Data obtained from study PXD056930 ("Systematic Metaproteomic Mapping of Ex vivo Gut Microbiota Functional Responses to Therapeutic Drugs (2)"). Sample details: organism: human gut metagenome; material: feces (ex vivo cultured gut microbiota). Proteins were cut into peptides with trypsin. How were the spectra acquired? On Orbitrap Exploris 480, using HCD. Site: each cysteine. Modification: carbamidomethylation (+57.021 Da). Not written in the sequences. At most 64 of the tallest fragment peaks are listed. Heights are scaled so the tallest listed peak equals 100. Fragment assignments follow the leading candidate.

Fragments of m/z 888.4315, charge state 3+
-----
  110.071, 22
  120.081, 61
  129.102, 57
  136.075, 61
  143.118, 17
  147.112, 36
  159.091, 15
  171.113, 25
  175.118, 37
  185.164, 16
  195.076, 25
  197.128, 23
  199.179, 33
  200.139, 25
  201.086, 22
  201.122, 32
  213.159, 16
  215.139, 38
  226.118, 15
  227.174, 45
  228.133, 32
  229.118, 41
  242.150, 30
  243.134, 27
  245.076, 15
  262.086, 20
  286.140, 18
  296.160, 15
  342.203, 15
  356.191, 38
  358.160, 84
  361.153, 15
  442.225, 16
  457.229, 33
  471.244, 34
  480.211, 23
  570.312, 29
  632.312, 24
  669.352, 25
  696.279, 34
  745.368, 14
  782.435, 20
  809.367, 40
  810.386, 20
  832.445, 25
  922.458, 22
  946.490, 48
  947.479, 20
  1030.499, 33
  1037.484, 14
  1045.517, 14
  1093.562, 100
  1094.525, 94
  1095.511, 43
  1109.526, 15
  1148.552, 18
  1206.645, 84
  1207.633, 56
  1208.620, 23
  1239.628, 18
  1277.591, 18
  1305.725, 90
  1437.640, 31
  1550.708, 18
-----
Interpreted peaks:
ion	m/z
y1-H2O	129.10
y1	147.11
a2	215.14
b2	243.13
b3-H2O	296.16
b4	442.23
y4	480.21
b7	669.35
y6	696.28
y7-CH4SO	745.37
b8	782.44
y7	809.37
y8	922.46
y10-CH4SO	1030.50
y9	1037.48
y10	1094.53
Putative peptide: EIAQVGAISANSDAEIGDIISEAM(ox)DK (highly likely)
Formula: C110H183N29O45S
Theoretical neutral mass: 2662.2644 Da
Share of listed intensity explained: 25%
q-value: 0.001
Residues whose order the peaks leave open: E1-I2, A3-Q4, V5-A7, S9-I16, S21-E22, A23-D25
Looks chimeric with: IDEIVIFNSLGSEAIR [z=2] - y1 175.12, b2 229.12, b3 358.16, b4 471.24, b5 570.31, y8 832.45, y9 946.49, y10 1093.56, y11 1206.65